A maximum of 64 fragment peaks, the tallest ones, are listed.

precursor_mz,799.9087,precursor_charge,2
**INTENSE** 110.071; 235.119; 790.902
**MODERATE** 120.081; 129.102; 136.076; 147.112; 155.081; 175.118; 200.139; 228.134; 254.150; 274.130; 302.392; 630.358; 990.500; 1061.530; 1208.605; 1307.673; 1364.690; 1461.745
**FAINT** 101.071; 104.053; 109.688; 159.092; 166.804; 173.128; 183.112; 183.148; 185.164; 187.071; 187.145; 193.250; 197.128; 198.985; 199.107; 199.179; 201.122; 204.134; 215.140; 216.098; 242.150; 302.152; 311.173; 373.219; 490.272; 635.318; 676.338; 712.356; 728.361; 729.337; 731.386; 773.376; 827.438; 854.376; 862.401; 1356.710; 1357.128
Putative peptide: HPGVFAYVLNYYR
Estimated confidence: 0.99
Mods: none | Calculated mass: 1597.8041 Da | Bonds covered: 8 of 12 | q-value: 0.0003 | Observed mass: 1597.803 Da
Annotation: immonium H 110.07, immonium F 120.08, immonium Y 136.08, internal-PG 155.08, y(1) 175.12, internal-LN-CO 200.14, internal-LN 228.13, b(2) 235.12, internal-PGV 254.15, b(3)-H2O 274.13, internal-PGVFAY 635.32, precursor-H2O++ 790.90, y(6) 827.44, y(7) 990.50, y(8) 1061.53, y(9) 1208.61, y(10) 1307.67, y(11) 1364.69, y(12) 1461.75

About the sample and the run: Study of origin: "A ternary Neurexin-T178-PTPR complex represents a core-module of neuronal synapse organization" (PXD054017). The study's record names Mus musculus and Rattus norvegicus. The sample: material: brain membrane fraction; treatment: none (input membranes); method: Q Exactive HF-X, HCD top25. Cleaved with trypsin. Spectra were acquired by HCD fragmentation.